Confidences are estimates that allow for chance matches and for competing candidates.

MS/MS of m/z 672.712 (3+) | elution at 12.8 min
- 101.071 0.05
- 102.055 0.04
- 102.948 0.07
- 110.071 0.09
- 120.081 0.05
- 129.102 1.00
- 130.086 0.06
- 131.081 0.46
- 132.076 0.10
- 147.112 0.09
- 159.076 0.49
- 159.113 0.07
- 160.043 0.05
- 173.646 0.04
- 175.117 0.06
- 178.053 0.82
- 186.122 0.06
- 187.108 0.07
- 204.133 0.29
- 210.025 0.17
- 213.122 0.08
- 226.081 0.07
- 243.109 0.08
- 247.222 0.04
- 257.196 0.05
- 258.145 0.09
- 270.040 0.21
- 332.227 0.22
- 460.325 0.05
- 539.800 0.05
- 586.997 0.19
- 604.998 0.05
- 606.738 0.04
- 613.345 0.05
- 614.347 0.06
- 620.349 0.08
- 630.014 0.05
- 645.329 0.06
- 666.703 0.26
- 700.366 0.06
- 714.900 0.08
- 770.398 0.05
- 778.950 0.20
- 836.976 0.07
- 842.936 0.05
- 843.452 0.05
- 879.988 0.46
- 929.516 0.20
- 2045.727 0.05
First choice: SAVSDKQDRLNQTLKKGK 90%
Modifications: none
Elemental formula: C84H150N28O29
Theoretical neutral mass: 2015.1124 Da
Intensity explained: 64%
Measured neutral mass: 2015.114 Da
Interpreted peaks: [(101.07, "Imm-Q"), (129.10, "y(1)-H2O"), (130.09, "y(1)-NH3"), (131.08, "a(2)"), (147.11, "y(1)"), (159.08, "b(2)"), (186.12, "y(2)-H2O"), (187.11, "y(2)-NH3"), (204.13, "y(2)"), (243.11, "int(NQ)"), (257.20, "int(KK)"), (258.15, "b(3)"), (332.23, "y(3)"), (460.33, "y(4)"), (587.00, "y(15)+++"), (666.70, "prec-H2O+++"), (714.90, "y(12)++"), (770.40, "b(14)-NH3++"), (778.95, "y(13)++"), (842.94, "b(15)++"), (879.99, "y(15)++"), (929.52, "y(16)++")]

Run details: In terms of species, the sample is from Homo sapiens. The digest was prepared with trypsin. Dissociation method: HCD.